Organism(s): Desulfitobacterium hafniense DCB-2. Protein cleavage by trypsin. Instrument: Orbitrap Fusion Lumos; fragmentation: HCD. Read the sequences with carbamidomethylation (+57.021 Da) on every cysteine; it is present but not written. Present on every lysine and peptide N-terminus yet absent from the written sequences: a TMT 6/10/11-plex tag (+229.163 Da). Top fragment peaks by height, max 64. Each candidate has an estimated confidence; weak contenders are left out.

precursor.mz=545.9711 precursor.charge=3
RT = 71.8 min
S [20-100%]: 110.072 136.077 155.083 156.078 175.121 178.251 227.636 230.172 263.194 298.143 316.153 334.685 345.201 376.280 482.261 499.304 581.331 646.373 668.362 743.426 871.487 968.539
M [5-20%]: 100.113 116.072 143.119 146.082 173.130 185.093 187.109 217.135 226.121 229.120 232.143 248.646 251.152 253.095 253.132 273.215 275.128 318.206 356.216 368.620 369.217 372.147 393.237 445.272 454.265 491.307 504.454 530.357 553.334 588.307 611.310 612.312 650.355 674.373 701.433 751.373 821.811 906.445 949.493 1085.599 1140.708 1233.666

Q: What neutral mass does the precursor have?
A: 1634.891 Da; that is (m/z − 1.00728) times 3.

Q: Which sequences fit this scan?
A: {"DHVSPGAPFGPGIR": 0.99}

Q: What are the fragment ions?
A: immonium H (110.072) | y1 (175.121) | int PGA (226.121) | whole tag (230.172) | b4++ (334.685) | b1 (345.201) | a2 (454.265) | b2 (482.261) | y5 (499.304) | a3 (553.334) | b3 (581.331) | y6 (646.373) | b4-H2O (650.355) | b4 (668.362) | y7 (743.426) | y9 (871.487) | y10 (968.539)

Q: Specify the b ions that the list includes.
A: b1, b2, b3 and b4.

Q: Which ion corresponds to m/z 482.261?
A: The peak at m/z 482.261 is assigned to b2, which represents the first 2 residues (DH), charge 1+.

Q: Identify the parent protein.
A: Dipeptidase (Dhaf_2770, B8FX75), residues 34 to 47.

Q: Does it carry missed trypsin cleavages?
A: Zero missed sites.